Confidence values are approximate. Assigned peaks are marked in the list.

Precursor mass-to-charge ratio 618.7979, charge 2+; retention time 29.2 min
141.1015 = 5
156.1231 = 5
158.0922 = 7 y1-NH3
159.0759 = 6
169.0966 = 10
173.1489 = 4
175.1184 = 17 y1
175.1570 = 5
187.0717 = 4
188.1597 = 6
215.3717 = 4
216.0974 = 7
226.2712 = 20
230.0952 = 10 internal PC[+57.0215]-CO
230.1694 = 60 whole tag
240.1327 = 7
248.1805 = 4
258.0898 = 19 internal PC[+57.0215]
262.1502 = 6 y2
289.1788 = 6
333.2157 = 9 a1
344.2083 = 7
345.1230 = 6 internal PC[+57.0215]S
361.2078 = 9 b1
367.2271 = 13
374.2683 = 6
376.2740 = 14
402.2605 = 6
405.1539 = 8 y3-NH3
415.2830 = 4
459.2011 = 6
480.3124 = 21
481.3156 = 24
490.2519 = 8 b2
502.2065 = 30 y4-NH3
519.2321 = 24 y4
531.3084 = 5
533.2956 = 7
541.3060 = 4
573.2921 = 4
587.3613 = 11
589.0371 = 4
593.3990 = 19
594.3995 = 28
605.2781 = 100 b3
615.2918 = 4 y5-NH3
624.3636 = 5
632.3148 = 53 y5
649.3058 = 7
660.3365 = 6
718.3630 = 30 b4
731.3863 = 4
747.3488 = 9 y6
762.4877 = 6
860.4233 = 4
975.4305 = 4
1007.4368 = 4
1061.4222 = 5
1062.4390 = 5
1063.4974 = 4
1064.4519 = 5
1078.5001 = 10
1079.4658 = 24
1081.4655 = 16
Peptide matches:
  [+229.1629]-MEDIPC[+57.0215]SR: almost certain, 99%
Mods: a TMT 6/10/11-plex tag on the N-terminus and carbamidomethylation on C6 | Theoretical neutral mass: 1235.5841 Da | Backbone bonds with an ion: 6 of 7 | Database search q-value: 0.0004 | Observed mass: 1235.581 Da

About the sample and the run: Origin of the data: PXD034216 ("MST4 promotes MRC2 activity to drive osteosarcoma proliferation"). The sample analysed here came from Homo sapiens. The sample: strain: SaOS-2; material: osteosarcoma cells; tmt mix: MST4 overexpression and empty vector control, three replicates each. Proteins were subjected to digestion with trypsin. The instrument in this experiment was Orbitrap Fusion; ions were fragmented by HCD.